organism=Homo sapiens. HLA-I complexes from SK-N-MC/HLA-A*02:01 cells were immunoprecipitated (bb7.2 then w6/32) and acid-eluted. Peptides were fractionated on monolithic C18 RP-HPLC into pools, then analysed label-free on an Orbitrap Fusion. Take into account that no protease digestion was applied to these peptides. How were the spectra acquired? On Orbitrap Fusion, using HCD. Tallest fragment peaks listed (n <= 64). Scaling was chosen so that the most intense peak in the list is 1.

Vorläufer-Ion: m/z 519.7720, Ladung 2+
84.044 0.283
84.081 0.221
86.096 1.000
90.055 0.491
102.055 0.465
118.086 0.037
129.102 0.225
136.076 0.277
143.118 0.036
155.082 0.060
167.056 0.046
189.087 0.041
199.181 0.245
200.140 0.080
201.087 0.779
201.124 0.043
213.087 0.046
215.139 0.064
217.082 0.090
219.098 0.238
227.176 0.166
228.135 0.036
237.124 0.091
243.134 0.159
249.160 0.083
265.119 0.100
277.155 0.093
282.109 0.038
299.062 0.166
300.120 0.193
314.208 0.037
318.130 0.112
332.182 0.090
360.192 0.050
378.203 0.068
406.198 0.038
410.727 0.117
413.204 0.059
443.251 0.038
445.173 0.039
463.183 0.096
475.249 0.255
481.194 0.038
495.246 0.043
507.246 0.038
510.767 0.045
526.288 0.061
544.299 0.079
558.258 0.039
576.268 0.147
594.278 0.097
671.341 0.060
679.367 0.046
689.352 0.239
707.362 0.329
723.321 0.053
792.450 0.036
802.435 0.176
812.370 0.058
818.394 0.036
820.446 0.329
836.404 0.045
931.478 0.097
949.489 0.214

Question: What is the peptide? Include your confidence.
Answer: LLSETYLEA [99%]

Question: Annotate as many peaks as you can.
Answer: 86.096 imm L/I, 201.087 y2-H2O, 90.055 y1, 102.055 imm E, 820.446 b7, 707.362 b6, 84.044 imm E-H2O, 136.076 imm Y, 199.181 a2, 689.352 b6-H2O, 219.098 y2, 949.489 b8, 300.120 SET-H2O internal, 802.435 b7-H2O, 227.176 b2, 243.134 LE internal, 318.130 SET internal, 265.119 TY internal, 931.478 b8-H2O, 277.155 YL internal, 237.124 TY-CO internal, 217.082 SE internal, 332.182 y3, 249.160 YL-CO internal, 544.299 b5, 378.203 TYL internal, 215.139 LE-CO internal, 526.288 b5-H2O, 812.370 y7, 360.192 TYL-H2O internal, 679.367 a6, 510.767 parent-H2O 2+, 495.246 y4, 201.124 LS internal, 189.087 SE-CO internal, 443.251 b4, 481.194 SETY internal, 406.198 YLE internal, 507.246 ETYL internal, 314.208 b3, 792.450 a7

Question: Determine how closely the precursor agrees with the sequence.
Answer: Calculated m/z: 519.7713; error: +1.3 ppm.

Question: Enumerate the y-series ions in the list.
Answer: y1, y2, y3, y4 and y7.